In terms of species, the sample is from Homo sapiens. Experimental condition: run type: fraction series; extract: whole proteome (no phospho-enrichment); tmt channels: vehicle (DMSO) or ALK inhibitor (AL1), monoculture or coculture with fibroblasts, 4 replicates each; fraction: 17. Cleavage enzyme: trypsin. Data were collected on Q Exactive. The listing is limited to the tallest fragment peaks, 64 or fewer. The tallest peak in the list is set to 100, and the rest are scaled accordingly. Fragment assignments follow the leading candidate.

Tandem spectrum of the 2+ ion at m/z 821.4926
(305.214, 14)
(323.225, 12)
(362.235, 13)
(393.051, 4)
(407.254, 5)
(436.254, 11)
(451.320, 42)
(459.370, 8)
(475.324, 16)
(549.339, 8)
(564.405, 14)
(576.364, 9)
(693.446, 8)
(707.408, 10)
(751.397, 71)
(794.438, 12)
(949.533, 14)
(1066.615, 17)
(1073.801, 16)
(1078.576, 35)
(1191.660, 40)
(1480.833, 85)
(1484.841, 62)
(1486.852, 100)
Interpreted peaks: intact tag at 305.214, b1+ at 362.235, y1+ at 451.320, b2+ at 475.324, y2+ at 564.405, b3+ at 576.364, y3+ at 693.446, b4+ at 707.408, b6+ at 949.533, y6+ at 1066.615, b7+ at 1078.576, b8+ at 1191.660
Rank 1: (tmtpro)-GITMLEEIK(tmtpro)
Estimated confidence: 0.99
Chemical formula: C61[13C]14H130N12[15N]4O21S | Share of listed intensity explained: 37% | Bonds covered: 7 of 8 | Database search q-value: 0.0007 | Protein match: Platelet-derived growth factor receptor alpha (PDGFRA, P16234) | Residues: 257-265 | Species: Homo sapiens | Residues whose order the peaks leave open: L5-E6